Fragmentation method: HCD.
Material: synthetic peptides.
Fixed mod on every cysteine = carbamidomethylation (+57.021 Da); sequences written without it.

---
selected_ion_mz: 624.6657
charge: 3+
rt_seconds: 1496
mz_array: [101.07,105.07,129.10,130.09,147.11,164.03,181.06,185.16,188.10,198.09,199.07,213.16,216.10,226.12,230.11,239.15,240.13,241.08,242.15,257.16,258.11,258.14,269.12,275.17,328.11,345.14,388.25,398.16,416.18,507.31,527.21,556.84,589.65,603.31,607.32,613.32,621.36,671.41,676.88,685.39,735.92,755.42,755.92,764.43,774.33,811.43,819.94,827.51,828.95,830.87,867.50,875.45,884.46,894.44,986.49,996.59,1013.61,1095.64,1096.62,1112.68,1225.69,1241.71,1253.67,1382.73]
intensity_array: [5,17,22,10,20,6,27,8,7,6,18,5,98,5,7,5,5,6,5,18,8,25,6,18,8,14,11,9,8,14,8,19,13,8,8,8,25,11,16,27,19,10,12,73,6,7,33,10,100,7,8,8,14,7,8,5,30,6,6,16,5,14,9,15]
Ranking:
* SQEGTQEVSVRPSVIQK (near certain)
Modified residues: none
Error: +0.2 ppm
Observed mass: 1870.975 Da
Identified fragments: 101.07 imm Q, 129.10 y_1-H2O+, 130.09 y_1-NH3+, 147.11 y_1+, 185.16 VI-CO internal, 188.10 a_2+, 198.09 b_2-H2O+, 199.07 b_2-NH3+, 213.16 VI internal, 216.10 b_2+, 230.11 TQ internal, 242.15 IQ internal, 257.16 y_2-H2O+, 258.11 QE internal, 258.14 y_2-NH3+, 275.17 y_2+, 328.11 b_3-NH3+, 345.14 b_3+, 388.25 y_3+, 416.18 QEGT internal, 507.31 y_9++, 556.84 y_10++, 621.36 y_11++, 671.41 y_6+, 676.88 y_12-NH3++, 685.39 y_12++, 735.92 y_13++, 755.42 y_14-H2O++, 755.92 y_14-NH3++, 764.43 y_14++, 819.94 y_15-H2O++, 827.51 y_7+, 828.95 y_15++, 884.46 y_16-NH3++, 996.59 y_9-NH3+, 1013.61 y_9+, 1112.68 y_10+, 1241.71 y_11+